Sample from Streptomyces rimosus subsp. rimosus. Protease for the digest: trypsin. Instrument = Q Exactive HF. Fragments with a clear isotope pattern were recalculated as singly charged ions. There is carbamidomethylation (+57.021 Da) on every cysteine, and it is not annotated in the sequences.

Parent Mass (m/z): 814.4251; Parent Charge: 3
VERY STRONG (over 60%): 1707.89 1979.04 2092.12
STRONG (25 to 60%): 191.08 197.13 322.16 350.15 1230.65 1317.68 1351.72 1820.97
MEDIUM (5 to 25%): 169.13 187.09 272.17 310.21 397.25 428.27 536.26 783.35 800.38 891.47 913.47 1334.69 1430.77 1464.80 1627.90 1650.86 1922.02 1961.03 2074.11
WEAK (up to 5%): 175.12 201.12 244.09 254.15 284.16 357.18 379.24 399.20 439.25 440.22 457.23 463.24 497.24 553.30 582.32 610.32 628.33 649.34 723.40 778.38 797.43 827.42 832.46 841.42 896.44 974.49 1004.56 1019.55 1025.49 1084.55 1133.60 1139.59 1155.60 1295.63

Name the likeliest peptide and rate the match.
YWLGTLGGELPVLELPCDRPR
P(correct): 99%
Alternatives: none found

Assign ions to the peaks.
{"PV-28 internal": 169.13, "y1": 175.12, "PV internal": 197.13, "GGE internal": 244.09, "y2": 272.17, "LPV internal": 310.21, "a2": 322.16, "b2": 350.15, "LGGE internal": 357.18, "y3": 428.27, "ELPV internal": 439.25, "b3": 463.24, "y6-17": 783.35, "y13^2": 797.43, "y6": 800.38, "y7-17": 896.44, "y7": 913.47, "y8-17": 1025.49, "y9": 1155.60, "y11-17": 1334.69, "y11": 1351.72, "y12": 1464.80, "y14": 1650.86, "y15": 1707.89, "y16": 1820.97, "y17": 1922.02, "y18-18": 1961.03, "y18": 1979.04, "y19-18": 2074.11, "y19": 2092.12}